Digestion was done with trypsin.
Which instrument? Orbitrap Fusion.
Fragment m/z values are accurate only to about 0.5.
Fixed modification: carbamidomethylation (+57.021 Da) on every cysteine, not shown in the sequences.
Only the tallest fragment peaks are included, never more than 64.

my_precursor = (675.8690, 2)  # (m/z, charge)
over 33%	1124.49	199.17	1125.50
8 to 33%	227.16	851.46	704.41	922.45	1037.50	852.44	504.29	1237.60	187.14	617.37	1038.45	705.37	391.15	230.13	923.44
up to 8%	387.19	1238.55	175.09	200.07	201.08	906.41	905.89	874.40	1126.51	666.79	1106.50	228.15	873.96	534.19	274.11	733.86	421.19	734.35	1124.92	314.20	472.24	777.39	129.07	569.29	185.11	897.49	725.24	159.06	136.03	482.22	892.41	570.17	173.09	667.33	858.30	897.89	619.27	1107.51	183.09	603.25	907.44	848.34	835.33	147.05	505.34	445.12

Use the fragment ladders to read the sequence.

A neutral mass of 1349.723 Da follows from the precursor at m/z 675.8690 with charge 2+.

y ions, from the C-terminus, starting at water plus a proton (19.018):
y1 175.09: +156.07 = R
y3 391.15: +216.06 = a gap (could be D + T, or E + S, in either order)
y4 504.29: +113.14 = L/I
y5 617.37: +113.08 = L/I
y6 704.41: +87.04 = S
y7 851.46: +147.05 = F
y8 922.45: +70.99 = A
y9 1037.50: +115.05 = D
y10 1124.49: +86.99 = S
y11 1237.60: +113.11 = L/I
From the final y ion to the whole peptide (MH+): 113.13 = L/I

From a start of one proton (1.007), the b ions read from the N-terminal end:
b2 227.16: +226.15 = a gap (could be E + P, or L/I + L/I, in either order)
b3 314.20: +87.04 = S
b? 734.35: +420.15 = a gap, not read here

That gives LLSDAFSLL<gap 216.06>R; these steps do not settle the rest. Leu and Ile weigh the same, so both are written L.

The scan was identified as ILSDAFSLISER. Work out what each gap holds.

SE weighs 216.075, for the gap of 216.06.
The whole peptide comes to 1349.719 Da, against 1349.723 measured.

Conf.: near certain
Ion assignments:
175.09 y1
199.17 a2
227.16 b2
314.20 b3
391.15 y3
472.24 a5
482.22 b5-H2O
504.29 y4
505.34 y4 isotope
617.37 y5
666.79 precursor-H2O++
704.41 y6
705.37 y6 isotope
734.35 b7
851.46 y7
852.44 y7 isotope
922.45 y8
923.44 y8 isotope
1037.50 y9
1038.45 y9 isotope
1106.50 y10-H2O
1124.49 y10
1237.60 y11
1238.55 y11 isotope